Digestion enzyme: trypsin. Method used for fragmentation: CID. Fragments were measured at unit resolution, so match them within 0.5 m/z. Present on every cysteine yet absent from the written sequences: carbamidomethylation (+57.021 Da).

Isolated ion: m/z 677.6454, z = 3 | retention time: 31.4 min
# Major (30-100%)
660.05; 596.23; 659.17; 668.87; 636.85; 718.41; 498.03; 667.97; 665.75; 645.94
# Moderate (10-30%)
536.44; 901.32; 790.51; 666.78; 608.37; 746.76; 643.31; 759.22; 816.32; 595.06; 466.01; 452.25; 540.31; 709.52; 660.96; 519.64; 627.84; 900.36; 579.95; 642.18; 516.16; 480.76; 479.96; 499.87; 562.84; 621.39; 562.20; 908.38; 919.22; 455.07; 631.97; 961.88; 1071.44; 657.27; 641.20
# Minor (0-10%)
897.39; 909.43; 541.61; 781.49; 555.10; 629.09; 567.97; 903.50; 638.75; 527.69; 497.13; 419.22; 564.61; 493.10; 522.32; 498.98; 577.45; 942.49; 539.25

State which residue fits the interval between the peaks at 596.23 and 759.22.
With a residue mass of 163.06, tyrosine (Y) matches the gap of 162.99.

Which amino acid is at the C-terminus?
Arginine [R].

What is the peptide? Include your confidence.
KPQQEEPAYGSGYGSGYGR
Probability: 99%

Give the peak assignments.
419.22 b7^2; 452.25 y4 or y9^2; 480.76 y10^2; 536.44 b9^2; 539.25 y5; 562.20 y11^2; 596.23 y6; 608.37 b11^2; 636.85 b12^2; 718.41 b13^2; 746.76 b14^2; 759.22 y7; 790.51 b15^2; 816.32 y8; 900.36 b17^2; 903.50 y17^2 or y9; 908.38 b8; 942.49 y10-H2O; 1071.44 b9